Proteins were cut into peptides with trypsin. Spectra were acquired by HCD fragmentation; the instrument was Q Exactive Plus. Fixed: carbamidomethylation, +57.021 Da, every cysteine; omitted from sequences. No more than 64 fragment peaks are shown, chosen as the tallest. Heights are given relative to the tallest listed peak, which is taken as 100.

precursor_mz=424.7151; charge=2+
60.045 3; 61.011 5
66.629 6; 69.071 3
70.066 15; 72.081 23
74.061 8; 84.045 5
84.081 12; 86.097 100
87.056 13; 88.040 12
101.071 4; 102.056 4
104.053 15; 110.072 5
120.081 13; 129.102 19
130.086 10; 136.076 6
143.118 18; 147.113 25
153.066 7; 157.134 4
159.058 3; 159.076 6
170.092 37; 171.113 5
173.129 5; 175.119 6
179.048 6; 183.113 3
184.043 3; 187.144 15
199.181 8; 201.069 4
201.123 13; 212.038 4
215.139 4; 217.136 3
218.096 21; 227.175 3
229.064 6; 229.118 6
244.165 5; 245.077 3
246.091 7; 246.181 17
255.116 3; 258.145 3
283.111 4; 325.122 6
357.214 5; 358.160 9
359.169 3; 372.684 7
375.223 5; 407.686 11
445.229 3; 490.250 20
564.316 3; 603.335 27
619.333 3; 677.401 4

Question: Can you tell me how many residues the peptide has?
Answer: Peptide length = 7 residues.

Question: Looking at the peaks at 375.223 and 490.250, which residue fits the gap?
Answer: Spacing 115.027 -> aspartate (D), residue mass 115.027.

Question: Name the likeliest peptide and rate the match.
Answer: NMLDEVK
Certainty: 0.90

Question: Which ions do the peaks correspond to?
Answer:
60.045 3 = ?; 61.011 5 = ?
66.629 6 = ?; 69.071 3 = ?
70.066 15 = ?; 72.081 23 = immonium V
74.061 8 = ?; 84.045 5 = immonium E-H2O
84.081 12 = immonium K-NH3; 86.097 100 = immonium L/I
87.056 13 = a1; 88.040 12 = immonium D
101.071 4 = ?; 102.056 4 = immonium E
104.053 15 = immonium M; 110.072 5 = ?
120.081 13 = ?; 129.102 19 = y1-H2O
130.086 10 = y1-NH3; 136.076 6 = ?
143.118 18 = ?; 147.113 25 = y1
153.066 7 = ?; 157.134 4 = ?
159.058 3 = ?; 159.076 6 = ?
170.092 37 = ?; 171.113 5 = ?
173.129 5 = ?; 175.119 6 = ?
179.048 6 = ?; 183.113 3 = ?
184.043 3 = ?; 187.144 15 = ?
199.181 8 = ?; 201.069 4 = ?
201.123 13 = internal LD-CO; 212.038 4 = ?
215.139 4 = ?; 217.136 3 = ?
218.096 21 = a2; 227.175 3 = ?
229.064 6 = b2-NH3; 229.118 6 = internal LD
244.165 5 = ?; 245.077 3 = internal DE
246.091 7 = b2; 246.181 17 = y2
255.116 3 = ?; 258.145 3 = ?
283.111 4 = ?; 325.122 6 = ?
357.214 5 = y3-H2O; 358.160 9 = internal LDE
359.169 3 = ?; 372.684 7 = ?
375.223 5 = y3; 407.686 11 = ?
445.229 3 = ?; 490.250 20 = y4
564.316 3 = ?; 603.335 27 = y5
619.333 3 = ?; 677.401 4 = ?